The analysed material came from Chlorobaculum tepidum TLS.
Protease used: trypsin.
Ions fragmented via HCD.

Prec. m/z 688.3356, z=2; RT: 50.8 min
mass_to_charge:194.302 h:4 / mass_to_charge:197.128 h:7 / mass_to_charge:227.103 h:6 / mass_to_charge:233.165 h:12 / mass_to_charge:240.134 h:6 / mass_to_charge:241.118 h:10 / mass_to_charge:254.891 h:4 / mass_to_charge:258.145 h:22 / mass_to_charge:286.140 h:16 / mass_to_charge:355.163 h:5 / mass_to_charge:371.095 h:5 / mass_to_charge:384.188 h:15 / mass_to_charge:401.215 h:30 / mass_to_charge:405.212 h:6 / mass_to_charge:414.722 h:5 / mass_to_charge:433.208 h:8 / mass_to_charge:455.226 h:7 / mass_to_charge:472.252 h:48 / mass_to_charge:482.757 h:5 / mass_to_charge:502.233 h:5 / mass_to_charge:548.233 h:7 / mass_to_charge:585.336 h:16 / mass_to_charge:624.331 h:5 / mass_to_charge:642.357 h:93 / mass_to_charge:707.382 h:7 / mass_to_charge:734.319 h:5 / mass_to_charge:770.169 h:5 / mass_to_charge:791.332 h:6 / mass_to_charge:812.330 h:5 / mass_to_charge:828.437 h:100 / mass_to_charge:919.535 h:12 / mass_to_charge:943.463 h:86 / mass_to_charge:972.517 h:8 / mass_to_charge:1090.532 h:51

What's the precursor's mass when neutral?
1374.657 Da, calculated as (m/z − 1.00728) × 2.

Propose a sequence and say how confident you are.
- N(+0.98)GLFDWGIAPER (prob. 0.98)

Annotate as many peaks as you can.
| m/z | ion |
|---|---|
| 227.103 | internal-PE |
| 258.145 | a3+ |
| 286.140 | b3+ |
| 384.188 | y3-NH3+ |
| 401.215 | y3+ |
| 405.212 | a4+ |
| 414.722 | y7++ |
| 433.208 | b4+ |
| 455.226 | y4-NH3+ |
| 472.252 | y4+ |
| 548.233 | b5+ |
| 585.336 | y5+ |
| 642.357 | y6+ |
| 734.319 | b6+ |
| 791.332 | b7+ |
| 828.437 | y7+ |
| 943.463 | y8+ |
| 1090.532 | y9+ |

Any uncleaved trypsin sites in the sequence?
No.

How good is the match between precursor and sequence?
The calculated m/z equals 688.3357; accordingly, the error equals -0.1 ppm.

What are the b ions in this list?
b3, b4, b5, b6 and b7.

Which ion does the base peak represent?
The annotation at m/z 828.437 is y7+, which stands for the last 7 residues (WGIAPER), charge 1+.